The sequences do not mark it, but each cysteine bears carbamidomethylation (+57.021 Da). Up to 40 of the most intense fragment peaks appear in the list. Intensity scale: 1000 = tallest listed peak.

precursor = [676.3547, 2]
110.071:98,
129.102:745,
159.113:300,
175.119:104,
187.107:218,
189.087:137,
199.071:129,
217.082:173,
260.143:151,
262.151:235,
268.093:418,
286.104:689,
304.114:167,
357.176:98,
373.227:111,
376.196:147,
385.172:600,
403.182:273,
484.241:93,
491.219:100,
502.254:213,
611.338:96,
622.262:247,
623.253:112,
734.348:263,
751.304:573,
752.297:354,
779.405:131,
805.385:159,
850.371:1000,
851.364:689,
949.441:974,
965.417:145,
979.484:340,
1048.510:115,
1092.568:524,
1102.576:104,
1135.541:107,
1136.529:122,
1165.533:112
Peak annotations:
y_1 +R: 175.119
y_6: 779.405
y_8 +EA: 979.484
y_9 +L: 1092.568
b_2 +MK: 260.143
b_3 +L: 373.227
Possible peptides: {"MKLEAEIAQYR": "fairly confident"}
Calculated mass: 1350.6966 Da
Precursor error: -1.3 ppm
Matched intensity: 12%
Bonds covered: 4 of 10
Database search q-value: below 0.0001
Precursor neutral mass: 1350.695 Da
Probable second peptide in the scan: DTSVVVEMDNSR, 2+, precursor 676.31. Ions: b_2 217.082, y_2 262.151, b_3 304.114, y_3 376.196, b_4 403.182, y_4 491.219, b_5 502.254, y_5 622.262, y_6 751.304, y_7 850.371, y_8 949.441, y_9 1048.510, y_10 1135.541

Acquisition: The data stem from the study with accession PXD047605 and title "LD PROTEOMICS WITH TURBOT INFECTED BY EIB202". The origin of the sample is Scophthalmus maximus. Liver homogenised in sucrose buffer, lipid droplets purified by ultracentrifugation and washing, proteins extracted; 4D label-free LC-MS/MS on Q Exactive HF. The sample: material: liver lipid droplets; time: 48 hours post-injection; treatment: PBS injection (control). The proteins were cleaved with trypsin. The measurements used Q Exactive HF as the mass spectrometer and HCD for fragmentation.